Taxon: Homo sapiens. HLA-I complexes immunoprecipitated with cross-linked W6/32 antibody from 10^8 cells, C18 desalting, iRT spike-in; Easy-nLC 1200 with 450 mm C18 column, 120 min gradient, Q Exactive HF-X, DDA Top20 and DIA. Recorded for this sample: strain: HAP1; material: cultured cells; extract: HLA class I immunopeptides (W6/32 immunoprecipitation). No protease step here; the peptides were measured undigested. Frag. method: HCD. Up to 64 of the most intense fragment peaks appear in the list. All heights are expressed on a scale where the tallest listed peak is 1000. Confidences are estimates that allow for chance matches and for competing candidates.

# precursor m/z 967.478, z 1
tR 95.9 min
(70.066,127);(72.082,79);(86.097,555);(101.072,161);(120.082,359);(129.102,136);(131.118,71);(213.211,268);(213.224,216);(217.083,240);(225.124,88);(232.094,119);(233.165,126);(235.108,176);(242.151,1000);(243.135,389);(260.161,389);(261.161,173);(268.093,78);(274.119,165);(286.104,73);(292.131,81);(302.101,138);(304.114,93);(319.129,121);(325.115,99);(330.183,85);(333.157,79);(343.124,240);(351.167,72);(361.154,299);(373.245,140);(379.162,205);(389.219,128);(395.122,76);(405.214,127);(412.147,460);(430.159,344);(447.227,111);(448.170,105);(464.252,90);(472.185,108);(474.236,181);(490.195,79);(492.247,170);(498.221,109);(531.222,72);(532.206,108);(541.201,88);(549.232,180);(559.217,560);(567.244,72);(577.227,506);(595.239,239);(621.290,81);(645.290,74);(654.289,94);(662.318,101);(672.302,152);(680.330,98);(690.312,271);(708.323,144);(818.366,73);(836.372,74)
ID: SESGSFLQL [very high]
PTMs: none
Explained intensity: 51%
Cleavages seen: 6 of 8
Taxon: Homo sapiens
Fragment matches: 242.151 = y(2)-H2O, 86.097 = Imm-L/I, 577.227 = b(6)-H2O, 260.161 = y(2), 120.082 = Imm-F, 430.159 = b(5)-H2O, 690.312 = b(7)-H2O, 343.124 = b(4)-H2O, 217.083 = b(2), 595.239 = b(6), 379.162 = int. SGSF, 274.119 = int. GSF-H2O, 101.072 = Imm-Q, 708.323 = b(7), 373.245 = y(3), 389.219 = int. FLQ, 405.214 = int. GSFL, 232.094 = int. SGS, 448.170 = b(5), 680.330 = a(7), 304.114 = b(3), 292.131 = int. GSF, 836.372 = b(8), 818.366 = b(8)-H2O, 567.244 = a(6)